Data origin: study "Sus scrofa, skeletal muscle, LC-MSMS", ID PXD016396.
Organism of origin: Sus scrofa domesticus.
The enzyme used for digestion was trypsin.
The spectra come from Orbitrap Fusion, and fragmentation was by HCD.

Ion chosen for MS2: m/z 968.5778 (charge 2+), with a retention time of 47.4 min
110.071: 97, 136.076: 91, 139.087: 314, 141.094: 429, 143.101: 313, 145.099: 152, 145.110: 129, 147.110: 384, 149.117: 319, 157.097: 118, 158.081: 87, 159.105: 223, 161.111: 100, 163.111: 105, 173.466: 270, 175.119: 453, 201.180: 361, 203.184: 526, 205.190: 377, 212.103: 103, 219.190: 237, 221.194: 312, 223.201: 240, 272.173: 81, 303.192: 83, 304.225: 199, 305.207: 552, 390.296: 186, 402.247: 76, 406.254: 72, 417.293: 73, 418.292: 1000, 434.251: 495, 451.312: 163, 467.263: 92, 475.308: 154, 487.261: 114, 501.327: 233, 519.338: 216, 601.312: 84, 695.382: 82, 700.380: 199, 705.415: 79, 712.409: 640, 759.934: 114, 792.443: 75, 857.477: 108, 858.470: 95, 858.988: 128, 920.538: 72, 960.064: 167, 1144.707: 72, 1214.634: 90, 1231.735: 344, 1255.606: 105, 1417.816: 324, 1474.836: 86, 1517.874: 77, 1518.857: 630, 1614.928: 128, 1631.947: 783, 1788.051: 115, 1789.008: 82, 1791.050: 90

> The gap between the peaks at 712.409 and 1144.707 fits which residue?
Gap of 432.298 observed, consistent with residue mass 432.300 for lysine (K) with an iTRAQ 8-plex tag.

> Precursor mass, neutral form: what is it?
First m/z − 1.00728, then × 2: 1935.141 Da.

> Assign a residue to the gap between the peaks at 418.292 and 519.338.
The two peaks differ by 101.046; this matches threonine (T), residue mass 101.048.

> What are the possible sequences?
(+304.21)-ITWSK(+304.21)PNVNLR (very strong)

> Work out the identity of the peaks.
- y1, 175.119
- y3, 402.247
- y6, 712.409
- y7, 1144.707
- y8, 1231.735
- y9, 1417.816
- y10, 1518.857
- y10^2, 759.934
- b1, 418.292
- b2, 519.338
- b3, 705.415
- b4, 792.443
- y6-17, 695.382
- b2-18, 501.327
- b8-17, 1517.874
- b9-17, 1631.947
- a1, 390.296
- prec-17^2, 960.064

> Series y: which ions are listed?
y1, y3, y6, y7, y8, y9 and y10.

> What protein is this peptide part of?
Titin (A0A480SN35), residues 14500 to 14510 (shared; other genes: 19).

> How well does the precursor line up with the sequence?
Expected m/z 968.5830; deviation -5.4 ppm.